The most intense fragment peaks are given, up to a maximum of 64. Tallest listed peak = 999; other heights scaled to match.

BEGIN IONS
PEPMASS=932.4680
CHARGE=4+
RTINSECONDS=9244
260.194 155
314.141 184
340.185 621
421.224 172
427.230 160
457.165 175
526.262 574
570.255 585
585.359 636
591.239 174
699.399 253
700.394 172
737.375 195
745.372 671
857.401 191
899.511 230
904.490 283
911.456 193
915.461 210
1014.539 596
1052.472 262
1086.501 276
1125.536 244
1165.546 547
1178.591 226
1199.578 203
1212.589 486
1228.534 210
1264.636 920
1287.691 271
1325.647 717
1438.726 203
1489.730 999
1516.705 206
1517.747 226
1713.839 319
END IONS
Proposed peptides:
- KGKDDQEDGILTSEPVPIEWPQSYDSINPDLIK | good
Formula: C165H256N40O58 | Calculated monoisotopic mass: 3725.8312 Da | Explained intensity: 51% | Bonds covered: 10 of 32 | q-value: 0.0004 | Neutral mass: 3725.843 Da | Order taken from the database: K1-I10, T12-E14, P15-W20, P21-Q22, S23-Y24, S26-I27, P29-L31, I32-K33
Peaks accounted for: 260.194 y2, 585.359 y5, 699.399 y6, 899.511 y8, 1014.539 y9, 1264.636 y11, 1489.730 y13, 745.372 y13^2+, 1086.501 b10, 1199.578 b11, 1516.705 b14, 526.262 b5-H2O, 340.185 internal PIE, 591.239 internal PQSYD

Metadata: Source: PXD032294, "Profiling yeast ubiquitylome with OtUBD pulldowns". The specimen is from Saccharomyces cerevisiae. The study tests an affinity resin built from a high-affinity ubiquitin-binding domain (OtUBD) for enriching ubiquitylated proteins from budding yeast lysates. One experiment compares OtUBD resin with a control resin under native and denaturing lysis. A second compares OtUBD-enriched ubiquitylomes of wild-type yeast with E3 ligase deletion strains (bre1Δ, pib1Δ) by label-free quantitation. Sample conditions: material: whole cell lysate, affinity pulldown eluate; medium: YPD; time: mid-exponential phase. Proteins were cut into peptides with trypsin. MS/MS acquired on Q Exactive.